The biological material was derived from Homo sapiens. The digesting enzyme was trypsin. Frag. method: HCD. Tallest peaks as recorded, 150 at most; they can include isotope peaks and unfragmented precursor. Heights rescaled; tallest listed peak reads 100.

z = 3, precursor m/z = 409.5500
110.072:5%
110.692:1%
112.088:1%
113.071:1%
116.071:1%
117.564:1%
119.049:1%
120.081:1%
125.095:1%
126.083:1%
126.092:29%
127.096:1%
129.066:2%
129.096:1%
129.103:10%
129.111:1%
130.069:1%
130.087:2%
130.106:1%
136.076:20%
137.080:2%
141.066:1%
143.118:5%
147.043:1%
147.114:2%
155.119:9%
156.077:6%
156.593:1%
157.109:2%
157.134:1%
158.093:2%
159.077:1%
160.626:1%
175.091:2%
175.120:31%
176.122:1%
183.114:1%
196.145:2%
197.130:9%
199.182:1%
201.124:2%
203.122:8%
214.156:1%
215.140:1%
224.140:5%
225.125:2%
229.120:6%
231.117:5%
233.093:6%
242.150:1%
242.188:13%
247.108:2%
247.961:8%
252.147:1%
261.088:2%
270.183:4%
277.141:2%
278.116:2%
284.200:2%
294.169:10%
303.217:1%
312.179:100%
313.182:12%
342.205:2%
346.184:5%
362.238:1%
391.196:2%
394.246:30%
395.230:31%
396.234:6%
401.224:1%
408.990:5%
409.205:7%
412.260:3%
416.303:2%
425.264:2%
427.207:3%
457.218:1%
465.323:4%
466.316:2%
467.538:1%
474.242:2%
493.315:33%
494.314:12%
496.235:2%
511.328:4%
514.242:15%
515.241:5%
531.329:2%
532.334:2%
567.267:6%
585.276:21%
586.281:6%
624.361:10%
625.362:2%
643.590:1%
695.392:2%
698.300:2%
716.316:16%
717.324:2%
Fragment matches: 175.120 is y(1)+, 312.179 is y(2)+, 156.593 is y(2)++, 427.207 is y(3)+, 514.242 is y(4)+, 585.276 is y(5)+, 716.316 is y(6)+, 412.260 is b(3)+, 511.328 is b(4)+, 157.109 is y(1)-H2O+, 158.093 is y(1)-NH3+, 294.169 is y(2)-H2O+, 496.235 is y(4)-H2O+, 567.267 is y(5)-H2O+, 698.300 is y(6)-H2O+, 394.246 is b(3)-H2O+, 395.230 is b(3)-NH3+, 493.315 is b(4)-H2O+, 624.361 is b(5)-H2O+, 695.392 is b(6)-H2O+, 141.066 is int(AS-H2O), 159.077 is int(AS), 203.122 is int(VM-CO), 231.117 is int(VM), 242.188 is int(LK), 110.072 is immonium H, 112.088 is immonium R-NH3, 176.122 is y(1)+ M+1, 313.182 is y(2)+ M+1, 396.234 is b(3)-NH3+ M+1, 494.314 is b(4)-H2O+ M+1, 515.241 is y(4)+ M+1, 586.281 is y(5)+ M+1, 625.362 is b(5)-H2O+ M+1, 717.324 is y(6)+ M+1
Putative IDs:
- (ac)-QLKVMASDHR	85%
- QLK(ac)VMASDHR	15%
Modified residues: acetylation on the N-terminus | Calculated mass: 1225.6237 Da | Matched intensity: 66% | Bond coverage: 7 of 9 | Protein: Leucine-rich repeat-containing protein 45 (LRRC45, Q96CN5) | Position in protein: 603-612 | Residues the ladder does not order: Q1-K3